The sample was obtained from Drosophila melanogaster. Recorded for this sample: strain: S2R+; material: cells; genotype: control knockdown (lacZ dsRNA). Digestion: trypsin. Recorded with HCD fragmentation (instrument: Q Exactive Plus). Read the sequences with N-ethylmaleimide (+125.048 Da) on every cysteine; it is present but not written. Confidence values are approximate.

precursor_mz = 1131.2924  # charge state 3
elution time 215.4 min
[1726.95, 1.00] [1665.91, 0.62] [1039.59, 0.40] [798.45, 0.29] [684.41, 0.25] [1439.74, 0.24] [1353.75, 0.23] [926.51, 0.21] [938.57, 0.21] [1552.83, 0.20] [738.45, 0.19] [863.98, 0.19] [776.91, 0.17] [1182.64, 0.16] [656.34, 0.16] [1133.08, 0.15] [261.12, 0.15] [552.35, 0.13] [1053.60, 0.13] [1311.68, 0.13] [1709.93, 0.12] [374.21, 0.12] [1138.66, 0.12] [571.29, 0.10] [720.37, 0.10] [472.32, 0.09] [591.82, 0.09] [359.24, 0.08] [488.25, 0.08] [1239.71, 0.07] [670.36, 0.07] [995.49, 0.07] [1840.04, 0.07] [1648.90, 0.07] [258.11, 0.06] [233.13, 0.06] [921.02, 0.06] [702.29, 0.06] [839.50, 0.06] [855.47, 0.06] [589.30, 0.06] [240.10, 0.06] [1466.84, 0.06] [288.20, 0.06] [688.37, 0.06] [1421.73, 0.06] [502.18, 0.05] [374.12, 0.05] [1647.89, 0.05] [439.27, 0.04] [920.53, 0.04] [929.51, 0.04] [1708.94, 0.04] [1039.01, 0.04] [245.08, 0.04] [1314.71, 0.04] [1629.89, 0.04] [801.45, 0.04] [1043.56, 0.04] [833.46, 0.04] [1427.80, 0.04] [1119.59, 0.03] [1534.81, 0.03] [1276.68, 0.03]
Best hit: (+26.02)-KGQVLSVTVDEEQIIPYINTVLQNPDLALR
Match confidence: toss-up, 50%
Measured neutral mass: 3390.855 Da
Fragment annotation:
- y2+, 288.20
- y3+, 359.24
- y4+, 472.32
- y6+, 684.41
- y7+, 798.45
- y8+, 926.51
- y9+, 1039.59
- y10+, 1138.66
- y11+, 1239.71
- y12+, 1353.75
- y13+, 1466.84
- y14+, 1629.89
- y15+, 1726.95
- y15++, 863.98
- y16+, 1840.04
- b4+, 439.27
- b5+, 552.35
- b7+, 738.45
- b8+, 839.50
- b9+, 938.57
- b10+, 1053.60
- b11+, 1182.64
- b11++, 591.82
- b12+, 1311.68
- b12++, 656.34
- b13+, 1439.74
- b13++, 720.37
- b14+, 1552.83
- b14++, 776.91
- b15+, 1665.91
- b15++, 833.46
- y15-H2O+, 1708.94
- y15-NH3+, 1709.93
- y15-NH3++, 855.47
- b13-H2O+, 1421.73
- b14-H2O+, 1534.81
- b15-H2O+, 1647.89
- int. PY-CO, 233.13
- int. EQ-H2O, 240.10
- int. DE, 245.08
- int. EQ, 258.11
- int. PY, 261.12
- int. DEE, 374.12
- int. IPY, 374.21
- int. PYIN, 488.25
- int. DEEQ, 502.18
- int. PYINT, 589.30
- int. PYINTV, 688.37
- b15-H2O+ isotope, 1648.90